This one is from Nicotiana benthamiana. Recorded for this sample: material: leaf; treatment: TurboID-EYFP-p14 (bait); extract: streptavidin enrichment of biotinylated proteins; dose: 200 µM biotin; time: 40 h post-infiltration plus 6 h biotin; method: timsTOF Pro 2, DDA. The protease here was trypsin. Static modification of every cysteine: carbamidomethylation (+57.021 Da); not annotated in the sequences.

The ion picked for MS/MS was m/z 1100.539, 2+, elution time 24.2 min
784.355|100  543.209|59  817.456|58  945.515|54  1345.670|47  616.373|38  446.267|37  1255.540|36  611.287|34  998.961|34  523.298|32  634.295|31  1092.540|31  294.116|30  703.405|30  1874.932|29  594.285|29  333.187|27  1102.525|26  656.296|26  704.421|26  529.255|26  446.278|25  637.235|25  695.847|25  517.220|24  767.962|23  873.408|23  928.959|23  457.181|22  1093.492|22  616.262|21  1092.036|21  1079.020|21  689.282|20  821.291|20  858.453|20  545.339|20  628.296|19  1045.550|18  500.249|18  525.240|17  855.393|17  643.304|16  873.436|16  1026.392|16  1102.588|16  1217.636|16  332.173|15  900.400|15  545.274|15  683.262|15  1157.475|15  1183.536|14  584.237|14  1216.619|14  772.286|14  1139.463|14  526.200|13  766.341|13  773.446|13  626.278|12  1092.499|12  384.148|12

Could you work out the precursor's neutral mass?
Evaluating 2 × (m/z − 1.00728) gives 2199.063 Da.

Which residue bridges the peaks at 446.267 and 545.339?
Gap: 99.072 | Match: valine (V) | Residue mass: 99.068

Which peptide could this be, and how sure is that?
YYESLQAEDGVQNSAVLSAR
Probability correct: 90%

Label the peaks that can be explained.
784.355 b6, 543.209 b4, 817.456 y8, 945.515 y9, 1345.670 y13, 616.373 y6, 446.267 y4, 1255.540 b11, 1092.540 p-NH3²⁺ M+1, 703.405 y7, 333.187 y3, 656.296 b5, 928.959 y18-NH3²⁺, 1092.036 p-NH3²⁺, 545.339 y5, 628.296 a5, 855.393 b7, 1216.619 y12, 1139.463 b10-NH3, 766.341 b6-H2O